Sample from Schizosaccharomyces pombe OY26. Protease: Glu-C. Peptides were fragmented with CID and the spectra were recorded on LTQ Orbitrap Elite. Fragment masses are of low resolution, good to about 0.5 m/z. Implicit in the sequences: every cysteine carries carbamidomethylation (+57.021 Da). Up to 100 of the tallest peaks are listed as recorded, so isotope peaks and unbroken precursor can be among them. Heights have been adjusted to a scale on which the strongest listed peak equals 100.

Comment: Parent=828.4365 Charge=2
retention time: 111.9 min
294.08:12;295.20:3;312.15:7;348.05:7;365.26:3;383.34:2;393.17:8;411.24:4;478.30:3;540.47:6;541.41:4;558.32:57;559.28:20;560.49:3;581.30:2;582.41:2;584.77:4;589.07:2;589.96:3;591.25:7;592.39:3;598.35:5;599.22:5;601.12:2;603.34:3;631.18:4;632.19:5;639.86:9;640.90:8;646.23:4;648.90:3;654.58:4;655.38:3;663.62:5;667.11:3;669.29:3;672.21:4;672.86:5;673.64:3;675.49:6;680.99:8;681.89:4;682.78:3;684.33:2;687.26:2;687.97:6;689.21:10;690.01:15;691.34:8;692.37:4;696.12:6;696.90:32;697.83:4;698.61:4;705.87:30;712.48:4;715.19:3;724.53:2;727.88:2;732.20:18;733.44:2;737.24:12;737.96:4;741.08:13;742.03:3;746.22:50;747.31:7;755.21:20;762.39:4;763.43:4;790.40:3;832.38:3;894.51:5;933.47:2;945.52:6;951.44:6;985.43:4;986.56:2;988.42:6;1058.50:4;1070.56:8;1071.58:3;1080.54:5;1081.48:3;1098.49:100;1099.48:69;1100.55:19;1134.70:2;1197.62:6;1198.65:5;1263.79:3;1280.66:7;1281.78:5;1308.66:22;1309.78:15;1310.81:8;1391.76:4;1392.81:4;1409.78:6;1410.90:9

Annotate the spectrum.
y3 +TVE (348.05), y5 +PI (558.32), y7 +GF (762.39), b4 (478.30), b5 +L (591.25), b8 +DTS (894.51), b9 +G (951.44), b10 +F (1098.49), b12 +PI (1308.66), b13 +T (1409.78), b14²⁺ +V (755.21), b6-NH3 (689.21), b7-NH3 (790.40), b9-H2O (933.47), b10-H2O (1080.54), b13-H2O (1391.76), y13-H2O²⁺ or b13²⁺ (705.87), y5+i (559.28), b5+i (592.39), b10+i (1099.48), b12+i (1309.78)

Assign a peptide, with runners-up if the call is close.
LNLHLDTSGFPITVE
Probability correct: 99%